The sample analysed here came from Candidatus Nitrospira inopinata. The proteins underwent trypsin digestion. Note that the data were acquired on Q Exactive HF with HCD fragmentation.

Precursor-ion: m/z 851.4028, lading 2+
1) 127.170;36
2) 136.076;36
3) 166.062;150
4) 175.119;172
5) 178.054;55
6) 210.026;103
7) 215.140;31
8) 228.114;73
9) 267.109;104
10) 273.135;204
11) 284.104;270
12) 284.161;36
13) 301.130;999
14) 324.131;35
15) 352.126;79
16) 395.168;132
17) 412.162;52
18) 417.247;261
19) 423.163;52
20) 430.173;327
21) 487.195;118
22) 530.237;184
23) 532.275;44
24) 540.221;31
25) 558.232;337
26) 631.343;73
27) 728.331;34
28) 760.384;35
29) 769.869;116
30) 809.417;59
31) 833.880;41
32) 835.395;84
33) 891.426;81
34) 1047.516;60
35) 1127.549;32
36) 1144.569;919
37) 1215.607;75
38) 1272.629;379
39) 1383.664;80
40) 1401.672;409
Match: YHEGAPGVMEVDLER
Reliability: 0.99
Modifications: none | Molecular formula: C73H112N20O25S | Monoisotopic mass: 1700.7828 Da | Precursor error: +4.8 ppm | Share of listed intensity explained: 83% | Backbone bonds with an ion: 12 of 14 | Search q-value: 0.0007 | Protein: Plastocyanin-like domain-containing protein (NITINOP_0723, A0A0S4KVS0) | Position in protein: 1202-1216 | Species: Candidatus Nitrospira | Measured neutral mass: 1700.791 Da | Residues whose order the peaks leave open: G7-V8, L13-E14
Annotated peaks:
y1	175.12
y3	417.25
y4	532.28
y5	631.34
y6	760.38
y7	891.43
y9	1047.52
y10	1144.57
y11	1215.61
y12	1272.63
y13	1401.67
y14^2	769.87
b2	301.13
b3	430.17
b4	487.20
b5	558.23
y10-NH3	1127.55
y13-H2O	1383.66
b3-H2O	412.16
b5-H2O	540.22
a2	273.14
a5	530.24
HE internal	267.11
HEG internal	324.13
HEGA internal	395.17
imm Y	136.08